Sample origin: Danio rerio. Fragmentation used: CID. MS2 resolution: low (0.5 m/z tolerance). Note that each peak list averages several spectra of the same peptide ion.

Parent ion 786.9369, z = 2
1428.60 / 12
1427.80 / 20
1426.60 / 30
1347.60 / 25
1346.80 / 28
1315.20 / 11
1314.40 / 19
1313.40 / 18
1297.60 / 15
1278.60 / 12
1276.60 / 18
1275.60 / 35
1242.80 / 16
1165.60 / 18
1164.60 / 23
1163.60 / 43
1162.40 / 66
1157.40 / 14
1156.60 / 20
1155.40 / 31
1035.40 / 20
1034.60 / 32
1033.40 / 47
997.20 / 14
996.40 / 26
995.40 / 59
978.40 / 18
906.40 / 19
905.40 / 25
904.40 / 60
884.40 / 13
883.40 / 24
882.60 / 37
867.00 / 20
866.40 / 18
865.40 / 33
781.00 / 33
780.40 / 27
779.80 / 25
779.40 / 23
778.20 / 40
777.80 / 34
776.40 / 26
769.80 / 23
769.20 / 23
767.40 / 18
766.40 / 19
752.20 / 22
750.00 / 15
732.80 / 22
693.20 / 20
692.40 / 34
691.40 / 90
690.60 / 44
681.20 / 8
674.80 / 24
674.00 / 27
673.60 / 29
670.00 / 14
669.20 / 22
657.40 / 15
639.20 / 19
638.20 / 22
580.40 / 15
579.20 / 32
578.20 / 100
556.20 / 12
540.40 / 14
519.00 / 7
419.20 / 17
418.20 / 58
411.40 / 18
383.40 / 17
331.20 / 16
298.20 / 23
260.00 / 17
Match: LIAIEENVIC[Carbamidomethyl]SALK
Reliability: 99%
Mods: carbamidomethylation on C10
Calculated mass: 1571.8593 Da
Bonds covered: 11 of 13
Annotated peaks:
260.00  y2
331.20  y3
418.20  y4
578.20  y5
691.40  y6
904.40  y8
1033.40  y9
1162.40  y10
1275.60  y11
638.20  y11^2
1346.80  y12
674.00  y12^2
298.20  b3
411.40  b4
540.40  b5
669.20  b6
882.60  b8
995.40  b9
1155.40  b10
1313.40  b12
1426.60  b13
766.40  b7-17
978.40  b9-17
778.20  p-18^2
419.20  y4+i
579.20  y5+i
692.40  y6+i
883.40  b8+i
905.40  y8+i
996.40  b9+i
1034.60  y9+i
1156.60  b10+i
1163.60  y10+i
1276.60  y11+i